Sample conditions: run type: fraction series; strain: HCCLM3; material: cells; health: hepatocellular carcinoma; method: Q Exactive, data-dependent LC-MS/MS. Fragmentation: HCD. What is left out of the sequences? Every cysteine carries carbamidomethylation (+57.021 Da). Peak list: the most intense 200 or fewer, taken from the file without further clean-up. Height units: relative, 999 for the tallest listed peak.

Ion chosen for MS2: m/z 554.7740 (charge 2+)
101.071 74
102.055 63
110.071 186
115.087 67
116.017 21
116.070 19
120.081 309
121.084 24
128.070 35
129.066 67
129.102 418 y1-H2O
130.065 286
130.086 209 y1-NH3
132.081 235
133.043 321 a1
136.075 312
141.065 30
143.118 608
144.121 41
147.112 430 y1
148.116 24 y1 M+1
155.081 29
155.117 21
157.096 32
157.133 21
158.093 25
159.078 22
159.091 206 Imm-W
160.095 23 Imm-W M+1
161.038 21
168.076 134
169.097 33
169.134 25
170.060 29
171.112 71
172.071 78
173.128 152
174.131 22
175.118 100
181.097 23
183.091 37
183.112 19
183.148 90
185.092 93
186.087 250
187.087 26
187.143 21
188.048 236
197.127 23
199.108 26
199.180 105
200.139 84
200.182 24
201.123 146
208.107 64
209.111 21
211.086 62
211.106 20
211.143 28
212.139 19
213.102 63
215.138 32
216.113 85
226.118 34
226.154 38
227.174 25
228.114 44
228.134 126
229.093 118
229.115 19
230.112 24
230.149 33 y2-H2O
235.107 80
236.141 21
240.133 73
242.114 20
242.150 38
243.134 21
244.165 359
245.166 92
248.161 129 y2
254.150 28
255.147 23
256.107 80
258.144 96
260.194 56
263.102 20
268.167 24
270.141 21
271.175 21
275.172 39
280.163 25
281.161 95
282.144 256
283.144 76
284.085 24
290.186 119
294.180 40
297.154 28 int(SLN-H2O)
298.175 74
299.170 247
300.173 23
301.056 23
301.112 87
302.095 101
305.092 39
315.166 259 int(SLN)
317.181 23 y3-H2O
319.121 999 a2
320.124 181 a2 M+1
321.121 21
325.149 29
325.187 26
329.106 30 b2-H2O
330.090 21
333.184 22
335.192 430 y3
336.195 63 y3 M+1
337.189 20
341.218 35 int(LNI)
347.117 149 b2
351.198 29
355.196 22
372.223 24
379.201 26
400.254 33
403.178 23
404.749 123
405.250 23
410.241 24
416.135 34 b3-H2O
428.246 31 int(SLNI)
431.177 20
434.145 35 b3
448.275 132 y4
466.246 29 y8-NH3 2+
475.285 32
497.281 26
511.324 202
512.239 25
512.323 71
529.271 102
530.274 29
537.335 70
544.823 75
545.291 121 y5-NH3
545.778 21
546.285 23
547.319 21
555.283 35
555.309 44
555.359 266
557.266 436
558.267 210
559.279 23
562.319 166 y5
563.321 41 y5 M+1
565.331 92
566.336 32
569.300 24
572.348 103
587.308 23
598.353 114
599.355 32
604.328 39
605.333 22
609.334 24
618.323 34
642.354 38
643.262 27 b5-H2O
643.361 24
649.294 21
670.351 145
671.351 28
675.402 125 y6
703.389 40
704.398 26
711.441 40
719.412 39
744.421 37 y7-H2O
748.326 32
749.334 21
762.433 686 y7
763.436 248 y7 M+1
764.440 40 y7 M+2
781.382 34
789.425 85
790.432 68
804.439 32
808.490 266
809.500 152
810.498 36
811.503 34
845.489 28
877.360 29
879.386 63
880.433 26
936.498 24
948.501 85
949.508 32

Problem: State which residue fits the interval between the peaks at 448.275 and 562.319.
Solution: Gap: 114.044 | Match: asparagine (N) | Residue mass: 114.043

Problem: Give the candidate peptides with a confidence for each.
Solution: CWSLNISTK (confidence 0.99)